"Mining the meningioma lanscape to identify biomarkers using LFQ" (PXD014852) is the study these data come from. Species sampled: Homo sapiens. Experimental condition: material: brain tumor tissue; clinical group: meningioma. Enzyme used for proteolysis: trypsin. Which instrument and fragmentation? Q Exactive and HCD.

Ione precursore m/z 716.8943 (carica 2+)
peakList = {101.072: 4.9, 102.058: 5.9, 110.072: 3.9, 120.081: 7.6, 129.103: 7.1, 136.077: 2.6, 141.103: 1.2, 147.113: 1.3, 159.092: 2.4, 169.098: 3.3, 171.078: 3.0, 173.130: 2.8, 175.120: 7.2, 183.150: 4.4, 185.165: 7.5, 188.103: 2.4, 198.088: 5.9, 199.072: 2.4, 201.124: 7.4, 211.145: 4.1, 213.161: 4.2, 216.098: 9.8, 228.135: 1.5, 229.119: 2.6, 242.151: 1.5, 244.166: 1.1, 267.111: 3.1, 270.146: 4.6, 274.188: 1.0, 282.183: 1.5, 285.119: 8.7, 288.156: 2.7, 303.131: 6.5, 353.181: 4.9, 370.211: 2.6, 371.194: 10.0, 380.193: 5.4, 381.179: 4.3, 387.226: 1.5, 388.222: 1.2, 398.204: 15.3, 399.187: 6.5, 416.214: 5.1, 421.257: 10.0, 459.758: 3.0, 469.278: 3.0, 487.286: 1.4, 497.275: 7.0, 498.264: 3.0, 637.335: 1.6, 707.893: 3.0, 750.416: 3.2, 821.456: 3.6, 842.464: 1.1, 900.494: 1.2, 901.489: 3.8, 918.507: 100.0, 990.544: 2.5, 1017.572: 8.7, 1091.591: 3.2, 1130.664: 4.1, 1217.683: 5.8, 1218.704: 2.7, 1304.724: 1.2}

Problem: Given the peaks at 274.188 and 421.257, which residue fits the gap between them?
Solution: The separation is 147.069, consistent with phenylalanine (F) at residue mass 147.068.

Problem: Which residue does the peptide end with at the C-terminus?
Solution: R = arginine.

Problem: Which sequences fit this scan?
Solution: QSSLVPALTDFVR
Confidence: confident
Not ruled out: none close

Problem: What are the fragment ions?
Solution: y1 at 175.12 | y2 at 274.19 | y3 at 421.26 | y5 at 637.34 | y6 at 750.42 | y7 at 821.46 | y8 at 918.51 | y8++ at 459.76 | y9 at 1017.57 | y10 at 1130.66 | y11 at 1217.68 | y12 at 1304.72 | b2 at 216.10 | b3 at 303.13 | b4 at 416.21 | y8-H2O at 900.49 | y8-NH3 at 901.49 | b2-H2O at 198.09 | b2-NH3 at 199.07 | b3-H2O at 285.12 | b4-H2O at 398.20 | b4-NH3 at 399.19 | b5-H2O at 497.28 | a1 at 101.07 | a2 at 188.10 | a4 at 388.22 | precursor-H2O++ at 707.89 | PA-CO internal at 141.10 | PA internal at 169.10 | SL-CO internal at 173.13 | LV-CO internal at 185.17 | SL internal at 201.12 | LV internal at 213.16 | SSL-H2O internal at 270.15 | PAL internal at 282.18 | SSL internal at 288.16 | SSLV internal at 387.23 | imm. F at 120.08

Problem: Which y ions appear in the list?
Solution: y1, y2, y3, y5, y6, y7, y8, y9, y10, y11 and y12.